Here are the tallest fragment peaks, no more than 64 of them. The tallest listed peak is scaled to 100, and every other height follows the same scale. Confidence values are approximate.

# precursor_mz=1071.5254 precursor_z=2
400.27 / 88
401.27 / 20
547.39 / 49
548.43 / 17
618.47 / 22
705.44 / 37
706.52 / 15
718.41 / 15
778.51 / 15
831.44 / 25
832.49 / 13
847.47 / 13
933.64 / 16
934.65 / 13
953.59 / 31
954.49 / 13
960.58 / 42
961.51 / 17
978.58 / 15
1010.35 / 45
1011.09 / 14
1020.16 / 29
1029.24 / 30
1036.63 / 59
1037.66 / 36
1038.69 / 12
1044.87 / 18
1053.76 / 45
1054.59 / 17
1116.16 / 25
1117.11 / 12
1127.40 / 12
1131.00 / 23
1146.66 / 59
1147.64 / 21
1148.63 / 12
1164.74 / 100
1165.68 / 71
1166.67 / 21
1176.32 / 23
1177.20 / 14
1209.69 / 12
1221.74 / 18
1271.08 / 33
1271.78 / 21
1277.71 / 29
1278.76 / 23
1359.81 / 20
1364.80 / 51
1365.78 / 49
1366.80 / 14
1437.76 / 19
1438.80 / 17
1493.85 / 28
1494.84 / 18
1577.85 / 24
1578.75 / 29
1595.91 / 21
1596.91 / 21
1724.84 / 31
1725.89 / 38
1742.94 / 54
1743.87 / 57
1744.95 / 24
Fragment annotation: y4 = 400.27 | y5 = 547.39 | y6 = 618.47 | y7 = 705.44 | y9 = 933.64 | y10 = 1036.63 | y11 = 1164.74 | y12 = 1277.71 | y13 = 1364.80 | y14 = 1493.85 | b7 = 778.51 | b9 = 978.58 | b11 = 1209.69 | b13 = 1437.76 | b15 = 1595.91 | b16 = 1742.94 | b8-18 = 847.47 | b9-18 = 960.58 | b15-18 = 1577.85 | b15-17 = 1578.75 | b16-18 = 1724.84 | b16-17 = 1725.89 | y4 iso1 = 401.27 | y5 iso1 = 548.43 | y7 iso1 = 706.52 | b9-18 iso1 = 961.51 | y10 iso1 = 1037.66 | y11 iso1 = 1165.68 | y12 iso1 = 1278.76 | y13 iso1 = 1365.78 | b13 iso1 = 1438.80 | y14 iso1 = 1494.84 | b15 iso1 = 1596.91 | b16 iso1 = 1743.87
Best hit: ATYAELESIQCDLSAFPGVK
Certainty: secure, 99%
Elemental formula: C95H148N22O32S
Theoretical neutral mass: 2141.0351 Da
Matched intensity: 63%
Bond coverage: 10 of 19
Source protein: Nitrogen regulatory protein PII (CHLRE_07g357350v5, A0A2K3DLS9)
Species: Chlamydomonas reinhardtii
Measured neutral mass: 2141.036 Da
Residues whose order the peaks leave open: A1-L6, D12-L13, P17-K20

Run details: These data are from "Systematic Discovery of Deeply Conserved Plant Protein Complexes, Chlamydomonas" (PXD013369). Sample from Chlamydomonas reinhardtii. Recorded for this sample: run type: fraction series; strain: UTEX 2337 (cell wall-less); material: whole cells; extract: nuclear extract (CelLytic PN kit); method: size exclusion fractionation (BioSep-SEC-s4000), Orbitrap Fusion; fraction: 27. Proteolytic enzyme: trypsin. Fragment tolerance: 0.5 m/z.